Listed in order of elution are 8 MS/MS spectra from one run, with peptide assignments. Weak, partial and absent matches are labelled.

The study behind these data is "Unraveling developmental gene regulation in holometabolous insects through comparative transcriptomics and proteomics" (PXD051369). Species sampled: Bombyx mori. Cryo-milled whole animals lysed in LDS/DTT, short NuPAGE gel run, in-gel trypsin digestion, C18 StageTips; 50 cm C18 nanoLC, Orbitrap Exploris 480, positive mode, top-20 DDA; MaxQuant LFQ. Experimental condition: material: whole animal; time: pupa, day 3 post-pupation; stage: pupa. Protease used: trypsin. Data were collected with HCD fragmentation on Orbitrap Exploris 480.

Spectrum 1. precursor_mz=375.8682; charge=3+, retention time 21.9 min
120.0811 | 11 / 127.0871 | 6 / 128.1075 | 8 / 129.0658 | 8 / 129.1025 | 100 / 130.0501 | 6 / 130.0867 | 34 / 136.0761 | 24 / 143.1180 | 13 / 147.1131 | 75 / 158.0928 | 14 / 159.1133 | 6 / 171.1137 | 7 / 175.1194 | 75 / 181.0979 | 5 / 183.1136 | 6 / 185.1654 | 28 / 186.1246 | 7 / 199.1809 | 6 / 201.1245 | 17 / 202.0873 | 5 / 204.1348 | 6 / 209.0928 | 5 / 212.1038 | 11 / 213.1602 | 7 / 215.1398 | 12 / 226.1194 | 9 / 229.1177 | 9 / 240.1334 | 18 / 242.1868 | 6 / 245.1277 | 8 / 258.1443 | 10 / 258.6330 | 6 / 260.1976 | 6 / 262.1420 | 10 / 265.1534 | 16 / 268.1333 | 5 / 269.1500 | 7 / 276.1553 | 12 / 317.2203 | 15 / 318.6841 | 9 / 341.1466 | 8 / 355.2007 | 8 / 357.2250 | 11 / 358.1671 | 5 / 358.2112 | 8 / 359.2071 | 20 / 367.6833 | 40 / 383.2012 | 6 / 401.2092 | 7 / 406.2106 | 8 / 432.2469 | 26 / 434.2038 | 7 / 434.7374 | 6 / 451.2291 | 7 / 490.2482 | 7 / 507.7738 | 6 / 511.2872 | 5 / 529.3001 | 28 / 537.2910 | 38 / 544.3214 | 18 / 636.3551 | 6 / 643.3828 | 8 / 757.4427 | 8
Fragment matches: 147.1131: y(1) | 260.1976: y(2) | 317.2203: y(3) | 159.1133: y(3)++ | 432.2469: y(4) | 529.3001: y(5) | 265.1534: y(5)++ | 490.2482: b(9)++ | 129.1025: y(1)-H2O | 130.0867: y(1)-NH3 | 242.1868: y(2)-H2O | 240.1334: b(2)-NH3 | 120.0811: b(2)-H2O++ | 451.2291: b(4)-NH3 | 226.1194: b(4)-NH3++ | 341.1466: int. PNE
Peptide matches:
* QKPNEPN[Deamidated]GIK - 99%
PTMs: deamidation on N7
Error: +0.2 ppm
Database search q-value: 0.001
Taxon: Bombyx mori
Order not shown by the fragments: Q1-E5

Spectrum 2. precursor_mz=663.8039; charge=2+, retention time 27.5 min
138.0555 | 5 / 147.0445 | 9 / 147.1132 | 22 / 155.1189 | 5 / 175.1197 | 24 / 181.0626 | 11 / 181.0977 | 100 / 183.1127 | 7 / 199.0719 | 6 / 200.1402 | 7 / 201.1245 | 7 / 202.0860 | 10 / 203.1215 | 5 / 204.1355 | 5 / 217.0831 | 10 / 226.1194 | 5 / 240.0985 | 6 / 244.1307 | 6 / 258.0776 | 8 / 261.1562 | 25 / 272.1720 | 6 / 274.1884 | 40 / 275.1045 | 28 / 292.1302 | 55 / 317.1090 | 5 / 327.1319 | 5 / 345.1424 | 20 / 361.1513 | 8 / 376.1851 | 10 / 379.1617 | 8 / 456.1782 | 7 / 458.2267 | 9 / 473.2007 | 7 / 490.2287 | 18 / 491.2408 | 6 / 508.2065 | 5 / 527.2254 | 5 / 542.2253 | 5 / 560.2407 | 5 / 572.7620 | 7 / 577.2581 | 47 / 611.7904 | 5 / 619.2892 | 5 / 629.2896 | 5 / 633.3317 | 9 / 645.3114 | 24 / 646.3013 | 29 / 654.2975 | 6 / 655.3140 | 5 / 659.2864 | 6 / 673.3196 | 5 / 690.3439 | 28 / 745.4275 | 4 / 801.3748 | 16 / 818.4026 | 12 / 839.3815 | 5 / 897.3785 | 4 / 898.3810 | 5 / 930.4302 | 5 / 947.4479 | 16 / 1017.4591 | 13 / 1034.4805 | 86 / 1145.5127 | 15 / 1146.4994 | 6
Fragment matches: 147.1132: y(1) | 261.1562: y(2) | 376.1851: y(3) | 490.2287: y(4) | 577.2581: y(5) | 690.3439: y(6) | 818.4026: y(7) | 947.4479: y(8) | 1034.4805: y(9) | 292.1302: b(2) | 379.1617: b(3) | 508.2065: b(4) | 244.1307: y(2)-NH3 | 473.2007: y(4)-NH3 | 560.2407: y(5)-NH3 | 673.3196: y(6)-NH3 | 801.3748: y(7)-NH3 | 930.4302: y(8)-NH3 | 1017.4591: y(9)-NH3 | 1145.5127: y(10)-NH3 | 572.7620: y(10)-H2O++ | 275.1045: b(2)-NH3 | 361.1513: b(3)-H2O | 654.2975: precursor-H2O++ | 183.1127: int. LS-H2O | 199.0719: int. SE-H2O | 201.1245: int. LS | 217.0831: int. SE | 317.1090: int. SND | 327.1319: int. QSE-H2O | 345.1424: int. QSE | 458.2267: int. SEQL
Peptide matches:
* YQSEQLSNDNK picked at isotope +1 - 99%
PTMs: none
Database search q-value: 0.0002
Taxon: Bombyx mori
Order not shown by the fragments: Y1-Q2

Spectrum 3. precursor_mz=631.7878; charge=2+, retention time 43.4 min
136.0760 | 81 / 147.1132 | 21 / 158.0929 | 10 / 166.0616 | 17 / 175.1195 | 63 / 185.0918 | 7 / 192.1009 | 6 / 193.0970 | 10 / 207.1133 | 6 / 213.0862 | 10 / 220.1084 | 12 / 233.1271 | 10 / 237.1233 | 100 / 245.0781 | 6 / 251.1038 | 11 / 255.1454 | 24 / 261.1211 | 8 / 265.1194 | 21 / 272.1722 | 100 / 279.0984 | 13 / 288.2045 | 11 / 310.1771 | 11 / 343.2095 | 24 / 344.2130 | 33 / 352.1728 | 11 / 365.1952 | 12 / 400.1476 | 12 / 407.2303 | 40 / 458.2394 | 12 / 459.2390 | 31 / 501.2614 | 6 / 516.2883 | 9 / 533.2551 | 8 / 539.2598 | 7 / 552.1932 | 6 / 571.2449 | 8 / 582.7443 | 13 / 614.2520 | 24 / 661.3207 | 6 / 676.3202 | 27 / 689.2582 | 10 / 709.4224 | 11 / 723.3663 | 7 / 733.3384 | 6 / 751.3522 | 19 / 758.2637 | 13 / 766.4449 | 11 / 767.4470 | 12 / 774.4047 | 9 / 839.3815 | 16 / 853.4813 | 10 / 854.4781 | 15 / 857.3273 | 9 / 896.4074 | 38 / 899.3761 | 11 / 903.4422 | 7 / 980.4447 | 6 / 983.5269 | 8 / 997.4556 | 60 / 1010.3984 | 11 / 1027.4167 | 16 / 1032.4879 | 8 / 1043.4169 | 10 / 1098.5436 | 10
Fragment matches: 175.1195: y(1) | 288.2045: y(2) | 516.2883: y(4) | 676.3202: y(5) | 839.3815: y(6) | 896.4074: y(7) | 997.4556: y(8) | 265.1194: b(2) | 158.0929: y(1)-NH3 | 237.1233: a(2) | 552.1932: int. YC[Carbamidomethyl]NN | 136.0760: Y immonium
Peptide matches:
* TYTGYC[Carbamidomethyl]NNLR picked at isotope +1 - 99%
PTMs: carbamidomethylation on C6
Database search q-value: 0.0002
Taxon: Bombyx mori
Order not shown by the fragments: T1-Y2

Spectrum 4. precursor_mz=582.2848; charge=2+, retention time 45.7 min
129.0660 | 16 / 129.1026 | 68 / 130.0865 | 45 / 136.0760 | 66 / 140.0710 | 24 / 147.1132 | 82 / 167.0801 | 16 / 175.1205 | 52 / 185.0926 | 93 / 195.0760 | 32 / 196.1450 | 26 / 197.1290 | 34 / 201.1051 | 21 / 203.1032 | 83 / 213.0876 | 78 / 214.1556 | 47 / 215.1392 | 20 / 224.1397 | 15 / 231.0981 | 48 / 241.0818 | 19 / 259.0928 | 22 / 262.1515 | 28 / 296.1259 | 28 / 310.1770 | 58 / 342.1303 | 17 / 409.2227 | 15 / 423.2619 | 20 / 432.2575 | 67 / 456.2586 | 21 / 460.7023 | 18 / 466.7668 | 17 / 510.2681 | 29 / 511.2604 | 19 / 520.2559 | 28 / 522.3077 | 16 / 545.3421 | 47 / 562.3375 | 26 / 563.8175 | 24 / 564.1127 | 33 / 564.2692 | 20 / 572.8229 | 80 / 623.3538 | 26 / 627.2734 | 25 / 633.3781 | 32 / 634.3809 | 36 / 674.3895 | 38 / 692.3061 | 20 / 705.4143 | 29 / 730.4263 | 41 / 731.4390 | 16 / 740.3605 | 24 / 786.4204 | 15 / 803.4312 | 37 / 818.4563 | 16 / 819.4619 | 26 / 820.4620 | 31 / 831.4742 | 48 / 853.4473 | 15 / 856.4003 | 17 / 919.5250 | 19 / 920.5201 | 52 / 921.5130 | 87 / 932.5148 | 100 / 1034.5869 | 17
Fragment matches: 175.1205: y(1) | 262.1515: y(2) | 432.2575: y(4) | 545.3421: y(5) | 674.3895: y(6) | 803.4312: y(7) | 231.0981: b(2) | 213.0876: b(2)-H2O | 342.1303: b(3)-H2O | 203.1032: a(2)
Peptide matches:
* ETEEEIGISR picked at isotope +1 - 99%
PTMs: none
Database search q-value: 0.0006
Taxon: Bombyx mori
Order not shown by the fragments: E1-T2, G7-I8

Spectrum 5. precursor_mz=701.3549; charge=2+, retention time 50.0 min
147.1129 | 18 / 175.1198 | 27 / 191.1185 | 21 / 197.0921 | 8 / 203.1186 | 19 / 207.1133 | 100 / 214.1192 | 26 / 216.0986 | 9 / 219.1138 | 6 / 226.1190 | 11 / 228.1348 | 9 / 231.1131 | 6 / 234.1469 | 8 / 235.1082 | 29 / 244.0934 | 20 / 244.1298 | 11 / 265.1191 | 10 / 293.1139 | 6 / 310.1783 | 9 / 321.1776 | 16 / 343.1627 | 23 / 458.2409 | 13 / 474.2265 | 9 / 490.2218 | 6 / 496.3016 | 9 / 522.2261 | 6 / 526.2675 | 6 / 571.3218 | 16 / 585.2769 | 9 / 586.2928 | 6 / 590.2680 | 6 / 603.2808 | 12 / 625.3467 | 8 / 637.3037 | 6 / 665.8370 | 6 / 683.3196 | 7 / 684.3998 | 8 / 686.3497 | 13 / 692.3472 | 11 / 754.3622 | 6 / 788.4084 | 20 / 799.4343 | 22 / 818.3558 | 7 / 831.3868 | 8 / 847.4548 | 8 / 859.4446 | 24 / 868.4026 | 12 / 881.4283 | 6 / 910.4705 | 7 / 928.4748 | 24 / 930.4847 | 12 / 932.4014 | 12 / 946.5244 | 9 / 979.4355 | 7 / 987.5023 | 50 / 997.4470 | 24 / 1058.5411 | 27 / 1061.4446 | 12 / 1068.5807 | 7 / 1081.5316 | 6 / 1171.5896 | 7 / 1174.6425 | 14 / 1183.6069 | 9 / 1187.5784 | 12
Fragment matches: 175.1198: y(1) | 496.3016: y(4) | 625.3467: y(5) | 788.4084: y(6) | 859.4446: y(7) | 930.4847: y(8) | 987.5023: y(9) | 1058.5411: y(10) | 1187.5784: y(11) | 214.1192: b(2) | 343.1627: b(3) | 197.0921: b(2)-NH3
Peptide matches:
* VNEAGAAYEALHR picked at isotope +1 - 99%
PTMs: none
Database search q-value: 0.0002
Order not shown by the fragments: V1-N2, A10-H12

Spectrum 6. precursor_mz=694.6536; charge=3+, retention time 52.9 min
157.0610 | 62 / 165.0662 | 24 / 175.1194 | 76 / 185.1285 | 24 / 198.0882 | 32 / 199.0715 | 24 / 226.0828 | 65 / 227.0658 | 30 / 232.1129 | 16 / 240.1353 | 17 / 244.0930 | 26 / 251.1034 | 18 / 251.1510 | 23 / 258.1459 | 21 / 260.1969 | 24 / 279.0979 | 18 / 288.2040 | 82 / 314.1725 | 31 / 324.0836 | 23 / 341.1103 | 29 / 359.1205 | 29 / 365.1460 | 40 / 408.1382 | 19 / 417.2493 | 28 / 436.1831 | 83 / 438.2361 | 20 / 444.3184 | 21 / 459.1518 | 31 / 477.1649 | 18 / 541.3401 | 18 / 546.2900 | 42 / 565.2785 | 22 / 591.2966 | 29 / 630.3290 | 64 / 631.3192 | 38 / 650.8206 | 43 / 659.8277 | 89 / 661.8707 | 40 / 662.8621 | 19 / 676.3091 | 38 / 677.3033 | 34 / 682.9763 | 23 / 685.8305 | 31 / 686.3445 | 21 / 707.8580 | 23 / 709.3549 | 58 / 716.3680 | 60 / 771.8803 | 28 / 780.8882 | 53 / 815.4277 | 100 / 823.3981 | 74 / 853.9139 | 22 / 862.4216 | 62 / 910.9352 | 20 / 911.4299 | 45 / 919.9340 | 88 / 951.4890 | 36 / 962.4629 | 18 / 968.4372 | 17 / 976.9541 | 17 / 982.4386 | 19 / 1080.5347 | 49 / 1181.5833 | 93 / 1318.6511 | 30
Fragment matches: 175.1194: y(1) | 288.2040: y(2) | 417.2493: y(3) | 546.2900: y(4) | 709.3549: y(5) | 823.3981: y(6) | 951.4890: y(7) | 1080.5347: y(8) | 1181.5833: y(9) | 591.2966: y(9)++ | 1318.6511: y(10) | 659.8277: y(10)++ | 716.3680: y(11)++ | 780.8882: y(12)++ | 862.4216: y(13)++ | 919.9340: y(14)++ | 976.9541: y(15)++ | 244.0930: b(2) | 359.1205: b(3) | 650.8206: y(10)-H2O++ | 707.8580: y(11)-NH3++ | 771.8803: y(12)-H2O++ | 853.9139: y(13)-NH3++ | 910.9352: y(14)-H2O++ | 911.4299: y(14)-NH3++ | 968.4372: y(15)-NH3++ | 226.0828: b(2)-H2O | 227.0658: b(2)-NH3 | 341.1103: b(3)-H2O | 240.1353: int. EK-H2O | 251.1034: int. DY-CO | 251.1510: int. LH | 258.1459: int. EK | 279.0979: int. DY | 408.1382: int. DYE
Peptide matches:
* [Acetyl]-SNDYELHTEKNYEEIR - 85%
* other - 15%
PTMs: acetylation on the N-terminus
Error: +2.5 ppm
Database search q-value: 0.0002
Order not shown by the fragments: none

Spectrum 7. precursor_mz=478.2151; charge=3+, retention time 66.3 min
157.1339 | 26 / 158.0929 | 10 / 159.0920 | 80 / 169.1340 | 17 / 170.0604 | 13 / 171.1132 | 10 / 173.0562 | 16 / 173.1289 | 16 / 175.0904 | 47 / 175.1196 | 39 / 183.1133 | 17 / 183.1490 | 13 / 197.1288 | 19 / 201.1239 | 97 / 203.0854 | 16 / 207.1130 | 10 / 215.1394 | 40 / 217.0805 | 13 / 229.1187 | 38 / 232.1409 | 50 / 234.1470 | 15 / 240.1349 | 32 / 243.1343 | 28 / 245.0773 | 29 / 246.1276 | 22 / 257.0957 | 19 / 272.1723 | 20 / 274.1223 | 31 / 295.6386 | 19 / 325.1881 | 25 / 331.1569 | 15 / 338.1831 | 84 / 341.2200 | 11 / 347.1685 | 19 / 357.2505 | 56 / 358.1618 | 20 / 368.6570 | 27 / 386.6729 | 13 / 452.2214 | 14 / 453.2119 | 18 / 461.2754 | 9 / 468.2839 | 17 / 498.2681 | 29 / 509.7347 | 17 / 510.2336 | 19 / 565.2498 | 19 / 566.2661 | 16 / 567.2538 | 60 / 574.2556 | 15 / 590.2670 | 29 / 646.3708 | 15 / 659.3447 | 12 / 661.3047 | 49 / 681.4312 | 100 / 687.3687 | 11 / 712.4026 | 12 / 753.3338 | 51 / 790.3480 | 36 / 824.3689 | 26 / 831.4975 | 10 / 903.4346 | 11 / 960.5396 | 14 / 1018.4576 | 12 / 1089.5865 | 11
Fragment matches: 175.1196: y(1) | 338.1831: y(2) | 453.2119: y(3) | 590.2670: y(4) | 295.6386: y(4)++ | 661.3047: y(5) | 331.1569: y(5)++ | 790.3480: y(6) | 903.4346: y(7) | 452.2214: y(7)++ | 1018.4576: y(8) | 509.7347: y(8)++ | 574.2556: y(9)++ | 173.0562: b(2) | 158.0929: y(1)-NH3 | 386.6729: y(6)-H2O++ | 565.2498: y(9)-H2O++ | 358.1618: int. LED | 510.2336: y(8)++ iso1
Peptide matches:
* N[Deamidated]GLEDLEAHDYR - 95%
PTMs: deamidation on N1
Error: -2.2 ppm
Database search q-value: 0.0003
Order not shown by the fragments: N1-G2

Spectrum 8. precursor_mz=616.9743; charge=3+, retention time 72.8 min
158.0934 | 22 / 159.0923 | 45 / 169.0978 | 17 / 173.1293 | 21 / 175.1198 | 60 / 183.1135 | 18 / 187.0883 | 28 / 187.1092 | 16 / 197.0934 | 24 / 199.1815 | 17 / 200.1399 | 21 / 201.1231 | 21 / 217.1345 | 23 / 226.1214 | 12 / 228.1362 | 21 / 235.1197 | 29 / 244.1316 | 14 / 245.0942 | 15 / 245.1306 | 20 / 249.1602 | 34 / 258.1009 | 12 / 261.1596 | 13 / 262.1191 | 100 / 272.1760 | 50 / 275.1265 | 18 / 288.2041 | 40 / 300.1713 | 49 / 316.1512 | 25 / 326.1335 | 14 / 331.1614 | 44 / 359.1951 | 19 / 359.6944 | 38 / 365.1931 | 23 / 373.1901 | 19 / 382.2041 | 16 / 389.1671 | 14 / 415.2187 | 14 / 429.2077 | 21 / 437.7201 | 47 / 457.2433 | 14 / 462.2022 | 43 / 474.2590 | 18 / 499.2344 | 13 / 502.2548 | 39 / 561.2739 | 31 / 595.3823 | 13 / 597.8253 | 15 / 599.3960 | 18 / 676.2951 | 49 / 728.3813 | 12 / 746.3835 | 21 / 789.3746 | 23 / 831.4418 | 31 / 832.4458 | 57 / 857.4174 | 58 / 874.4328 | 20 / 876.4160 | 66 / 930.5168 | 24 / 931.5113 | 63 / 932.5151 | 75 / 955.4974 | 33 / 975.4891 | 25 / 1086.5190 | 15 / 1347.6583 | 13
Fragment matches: 244.1316: y(2) | 331.1614: y(3) | 462.2022: y(4) | 561.2739: y(5) | 676.2951: y(6) | 789.3746: y(7) | 876.4160: y(8) | 975.4891: y(9) | 1347.6583: y(12) | 228.1362: b(2) | 365.1931: b(3) | 502.2548: b(4) | 746.3835: b(6) | 874.4328: b(7) | 437.7201: b(7)++ | 226.1214: y(2)-H2O | 1086.5190: y(10)-NH3 | 857.4174: b(7)-NH3 | 429.2077: b(7)-NH3++ | 955.4974: b(8)-H2O | 200.1399: a(2) | 474.2590: a(4) | 316.1512: int. SID | 373.1901: int. PFQ | 389.1671: int. NHH | 415.2187: int. VSID
Peptide matches:
* LNHHPFQVSIDVMSD[Dehydrated]K - 80%
* LNHHPFQVSIDVMS[Dehydrated]DK - 10%